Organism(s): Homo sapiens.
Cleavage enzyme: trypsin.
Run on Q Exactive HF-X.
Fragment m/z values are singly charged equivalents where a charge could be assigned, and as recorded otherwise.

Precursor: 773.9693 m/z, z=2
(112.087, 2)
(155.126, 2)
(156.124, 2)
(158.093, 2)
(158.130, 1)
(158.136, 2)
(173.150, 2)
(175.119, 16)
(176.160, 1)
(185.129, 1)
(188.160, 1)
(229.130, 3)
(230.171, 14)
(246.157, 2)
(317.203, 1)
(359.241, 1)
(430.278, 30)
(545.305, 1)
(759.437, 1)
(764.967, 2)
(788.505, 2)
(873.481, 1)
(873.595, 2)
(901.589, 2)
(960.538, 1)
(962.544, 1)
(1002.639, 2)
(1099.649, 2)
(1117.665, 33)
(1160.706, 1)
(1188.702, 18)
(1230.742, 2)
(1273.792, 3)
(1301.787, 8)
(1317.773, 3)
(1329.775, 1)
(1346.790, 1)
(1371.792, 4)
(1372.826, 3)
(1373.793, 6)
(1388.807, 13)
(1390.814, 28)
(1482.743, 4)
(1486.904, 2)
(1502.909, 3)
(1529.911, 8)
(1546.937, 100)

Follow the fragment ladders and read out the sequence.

With a charge of 2+, the precursor at m/z 773.9693 amounts to 1545.924 Da as a neutral molecule.

y-ion series, C-terminus onward, starting at 19.018 (water plus a proton):
y1 175.119: +156.101 = R
y2 246.157: +71.038 = A
y3 359.241: +113.084 = L/I
y4 430.278: +71.037 = A
y5 545.305: +115.027 = D
y7 759.437: +214.132 = tentatively L/I + T, order unknown
y8 873.481: +114.044 = N
y9 1230.742: +357.261 = K(+229.16)
Interval from the last y ion to the full peptide (MH+): 316.19 = S with the terminal +229.16

b series, reading in from the N-terminus, initial value a proton (1.007):
b1 317.203: +316.196 = S with the terminal +229.16
b3 788.505: +471.302 = tentatively K(+229.16) + N, order unknown
b4 901.589: +113.084 = L/I
b5 1002.639: +101.050 = T
b6 1117.665: +115.026 = D
b7 1188.702: +71.037 = A
b8 1301.787: +113.085 = L/I
b9 1372.826: +71.039 = A
Remainder from the last b ion to MH+ minus water: 156.09 = R

It matches (tmt)-SK(tmt)NLTDAIAR, which is 1545.924 Da by calculation. The ladders do not distinguish L from I.

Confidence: secure
Identified fragments: [(112.087, "imm R-17"), (158.093, "y1-17"), (175.119, "y1"), (229.130, "y2-17"), (230.171, "cleaved tag"), (246.157, "y2"), (317.203, "b1"), (359.241, "y3"), (430.278, "y4"), (545.305, "y5"), (759.437, "y7"), (764.967, "parent-18^2+"), (788.505, "b3"), (873.481, "y8"), (873.595, "a4"), (901.589, "b4"), (1002.639, "b5"), (1099.649, "b6-18"), (1117.665, "b6"), (1160.706, "a7"), (1188.702, "b7"), (1230.742, "y9"), (1273.792, "a8"), (1301.787, "b8"), (1372.826, "b9"), (1546.937, "parent")]